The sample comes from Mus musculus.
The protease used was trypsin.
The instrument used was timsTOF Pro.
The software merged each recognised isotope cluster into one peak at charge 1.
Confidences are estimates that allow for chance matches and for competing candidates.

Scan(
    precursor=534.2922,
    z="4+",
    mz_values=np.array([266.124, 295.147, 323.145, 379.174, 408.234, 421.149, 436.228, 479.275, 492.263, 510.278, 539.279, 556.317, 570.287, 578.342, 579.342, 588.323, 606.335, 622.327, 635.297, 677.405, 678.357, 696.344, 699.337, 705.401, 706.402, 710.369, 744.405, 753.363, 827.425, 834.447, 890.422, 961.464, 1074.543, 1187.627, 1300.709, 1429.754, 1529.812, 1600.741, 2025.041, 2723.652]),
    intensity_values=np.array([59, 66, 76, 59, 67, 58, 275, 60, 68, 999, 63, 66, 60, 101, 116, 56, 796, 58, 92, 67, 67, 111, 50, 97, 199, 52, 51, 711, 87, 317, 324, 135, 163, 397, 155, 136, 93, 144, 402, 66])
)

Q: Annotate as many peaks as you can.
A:
* 510.28 = y4
* 696.34 = y6
* 753.36 = y7
* 890.42 = y8
* 961.46 = y9
* 1074.54 = y10
* 1187.63 = y11
* 1300.71 = y12
* 1429.75 = y13
* 323.15 = b4
* 436.23 = b5
* 606.34 = b7
* 705.40 = b8
* 834.45 = b9
* 295.15 = y2-NH3
* 492.26 = y4-H2O
* 588.32 = b7-H2O
* 578.34 = b12-H2O²⁺
* 408.23 = a5
* 677.41 = a8
* 266.12 = int(AHG)

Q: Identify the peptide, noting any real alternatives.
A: AGGHLAVVELLLAHGADPTHR, probability 0.99